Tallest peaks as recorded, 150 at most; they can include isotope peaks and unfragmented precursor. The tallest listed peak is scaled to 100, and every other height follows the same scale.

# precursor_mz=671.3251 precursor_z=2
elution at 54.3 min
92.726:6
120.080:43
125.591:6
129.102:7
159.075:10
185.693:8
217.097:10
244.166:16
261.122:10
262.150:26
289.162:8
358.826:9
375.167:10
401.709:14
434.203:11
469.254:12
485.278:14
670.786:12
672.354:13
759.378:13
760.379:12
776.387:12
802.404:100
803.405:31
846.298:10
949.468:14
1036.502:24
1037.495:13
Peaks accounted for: 262.150 is y(2), 434.203 is y(4), 802.404 is y(8), 401.709 is y(8)²⁺, 949.468 is y(9), 1036.502 is y(10), 159.075 is b(2), 375.167 is b(4)-H2O, 120.080 is F immonium, 803.405 is y(8) isotope
Peptide call: TGFSFPASIGDSR - 0.99
Modified residues: none; Theoretical neutral mass: 1340.6361 Da; Mass error: -0.3 ppm; Matched intensity: 60%; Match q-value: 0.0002; Taxon: Arabidopsis thaliana; Precursor neutral mass: 1340.636 Da; Residues the ladder does not order: T1-G2, P6-I9, G10-D11, S12-R13

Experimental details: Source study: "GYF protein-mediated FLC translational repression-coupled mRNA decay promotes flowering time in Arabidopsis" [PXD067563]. Source species: Arabidopsis thaliana. Proteins were proteolysed with trypsin. Spectra were recorded on Orbitrap Eclipse using HCD fragmentation.